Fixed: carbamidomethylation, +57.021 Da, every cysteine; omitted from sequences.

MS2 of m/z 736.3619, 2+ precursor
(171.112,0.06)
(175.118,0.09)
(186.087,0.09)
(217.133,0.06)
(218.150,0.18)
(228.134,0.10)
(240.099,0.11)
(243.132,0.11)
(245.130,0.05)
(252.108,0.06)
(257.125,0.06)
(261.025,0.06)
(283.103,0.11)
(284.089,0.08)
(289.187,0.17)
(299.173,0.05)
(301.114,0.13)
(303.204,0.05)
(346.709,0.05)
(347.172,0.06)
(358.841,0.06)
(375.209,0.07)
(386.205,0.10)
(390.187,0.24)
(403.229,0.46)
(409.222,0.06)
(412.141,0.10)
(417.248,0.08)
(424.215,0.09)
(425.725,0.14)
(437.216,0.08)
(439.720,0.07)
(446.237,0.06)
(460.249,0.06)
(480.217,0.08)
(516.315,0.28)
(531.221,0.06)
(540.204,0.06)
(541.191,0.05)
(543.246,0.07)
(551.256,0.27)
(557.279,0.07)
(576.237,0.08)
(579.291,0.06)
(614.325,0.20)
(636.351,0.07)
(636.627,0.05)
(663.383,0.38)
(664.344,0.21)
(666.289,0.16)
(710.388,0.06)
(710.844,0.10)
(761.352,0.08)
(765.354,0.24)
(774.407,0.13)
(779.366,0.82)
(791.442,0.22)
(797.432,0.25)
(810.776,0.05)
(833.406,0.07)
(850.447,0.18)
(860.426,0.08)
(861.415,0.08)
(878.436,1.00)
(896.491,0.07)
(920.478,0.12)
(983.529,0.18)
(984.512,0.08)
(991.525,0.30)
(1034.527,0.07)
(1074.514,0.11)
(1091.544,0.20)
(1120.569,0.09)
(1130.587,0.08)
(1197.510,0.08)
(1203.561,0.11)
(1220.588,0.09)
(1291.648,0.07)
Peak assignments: 175.118 y1 | 347.172 y3 | 460.249 y4 | 710.388 y6 | 797.432 y7 | 896.491 y8 | 983.529 y9 | 1130.587 y10 | 614.325 y11^2+ | 576.237 b5 | 557.279 y10-17^2+
Best hit: EDPFSVSHIIGDR, very likely, 90%
Modified residues: none
Share of listed intensity explained: 11%
Bond coverage: 9 of 12
Observed mass: 1470.709 Da
Residues the ladder does not order: E1-D2, H8-I9, G11-D12

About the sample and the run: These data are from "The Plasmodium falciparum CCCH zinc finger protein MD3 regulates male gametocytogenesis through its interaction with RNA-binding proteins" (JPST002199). Proteins were cut into peptides with trypsin. The spectra were recorded with HCD fragmentation.